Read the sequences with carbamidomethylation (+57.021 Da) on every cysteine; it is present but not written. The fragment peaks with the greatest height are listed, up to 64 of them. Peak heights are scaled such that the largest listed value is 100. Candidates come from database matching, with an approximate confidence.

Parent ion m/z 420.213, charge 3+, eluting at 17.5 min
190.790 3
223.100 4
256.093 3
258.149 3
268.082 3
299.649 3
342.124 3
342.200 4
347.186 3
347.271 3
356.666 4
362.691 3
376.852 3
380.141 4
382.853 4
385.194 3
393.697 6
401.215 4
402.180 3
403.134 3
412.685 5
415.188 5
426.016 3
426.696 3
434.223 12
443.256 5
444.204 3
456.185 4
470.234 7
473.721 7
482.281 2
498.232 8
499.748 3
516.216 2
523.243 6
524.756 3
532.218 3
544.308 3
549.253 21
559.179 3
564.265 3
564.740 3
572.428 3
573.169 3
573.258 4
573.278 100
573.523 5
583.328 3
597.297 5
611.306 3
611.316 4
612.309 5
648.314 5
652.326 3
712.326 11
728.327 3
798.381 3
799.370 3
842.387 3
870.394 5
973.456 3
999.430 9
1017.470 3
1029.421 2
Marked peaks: 347.186 = y3, 434.223 = y4, 549.253 = y5, 648.314 = y6, 524.756 = y9²⁺, 573.278 = y10²⁺, 482.281 = b4, 611.316 = b5, 258.149 = y2-H2O, 532.218 = y5-NH3, 564.265 = y10-H2O²⁺, 498.232 = internal PRDE, 597.297 = internal PRDEV, 712.326 = internal PRDEVD
Ranking: {"IPRDEVDSAEK": "confident"}
Molecular formula: C52H87N15O21
Theoretical neutral mass: 1257.6201 Da
Share of listed intensity explained: 49%
Cleavages seen: 7 of 10
Protein: Dihydrolipoyl dehydrogenase (NEF87_001197, A0ABY6HN38)
Protein's organism: Candidatus Lokiarchaeum
Precursor neutral mass: 1257.617 Da
Order not shown by the fragments: R3-D4, A9-K11

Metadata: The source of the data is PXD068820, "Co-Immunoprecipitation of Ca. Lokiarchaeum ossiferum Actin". The sample was sourced from Candidatus Lokiarchaeum ossiferum. Recorded for this sample: material: formaldehyde-crosslinked cell lysate; treatment: anti-Lokiactin antibody pull-down; extract: immunoprecipitation, on-bead digest. Proteins were digested with trypsin. MS used: timsTOF HT.